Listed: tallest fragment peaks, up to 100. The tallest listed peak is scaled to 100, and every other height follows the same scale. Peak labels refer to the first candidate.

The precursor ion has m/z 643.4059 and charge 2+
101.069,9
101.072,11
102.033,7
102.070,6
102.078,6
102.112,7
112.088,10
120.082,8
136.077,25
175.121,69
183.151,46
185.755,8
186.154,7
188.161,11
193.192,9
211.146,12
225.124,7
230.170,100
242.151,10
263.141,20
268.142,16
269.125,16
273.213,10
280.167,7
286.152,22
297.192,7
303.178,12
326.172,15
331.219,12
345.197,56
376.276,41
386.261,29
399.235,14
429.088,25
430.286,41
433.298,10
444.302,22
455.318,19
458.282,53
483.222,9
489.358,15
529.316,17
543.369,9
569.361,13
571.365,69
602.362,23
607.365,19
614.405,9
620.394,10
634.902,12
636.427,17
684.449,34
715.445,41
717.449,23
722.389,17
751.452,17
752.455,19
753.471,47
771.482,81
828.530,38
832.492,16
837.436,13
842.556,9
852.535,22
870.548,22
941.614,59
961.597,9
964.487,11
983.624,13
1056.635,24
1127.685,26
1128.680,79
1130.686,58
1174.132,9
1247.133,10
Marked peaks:
175.121 → y1 +R
303.178 → y2 +Q
602.362 → y5 +SVL
715.445 → y6 +L
828.530 → y7 +I
941.614 → y8 +L
345.197 → b1 +(+229.16)-D
458.282 → b2 +L
571.365 → b3 +I
684.449 → b4 +L
771.482 → b5 +S
870.548 → b6 +V
286.152 → y2-NH3
399.235 → y3-NH3
753.471 → b5-H2O
852.535 → b6-H2O
430.286 → a2
543.369 → a3
842.556 → a6
242.151 → int LQ
101.072 → Q immonium
112.088 → R-NH3 immonium
230.170 → intact tag
Match: (+229.16)-DLILSVLQR
Confidence: 99%
Mods: a TMT 6/10/11-plex tag on the N-terminus
Molecular formula: C55[13C]4H105N14[15N]O16
Intensity explained: 49%
Cleavages seen: 8 of 8
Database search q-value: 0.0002

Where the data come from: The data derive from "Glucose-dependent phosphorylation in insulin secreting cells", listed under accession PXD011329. The sample originates from Rattus norvegicus. Conditions of this sample: strain: INS-1E; material: cell lysate; medium: Krebs-Ringer bicarbonate HEPES buffer; multiplexed conditions: high glucose 16.7 mM and low glucose 2.5 mM at 5, 30 and 60 min. Proteins were digested with trypsin. MS/MS acquired on LTQ Orbitrap Elite.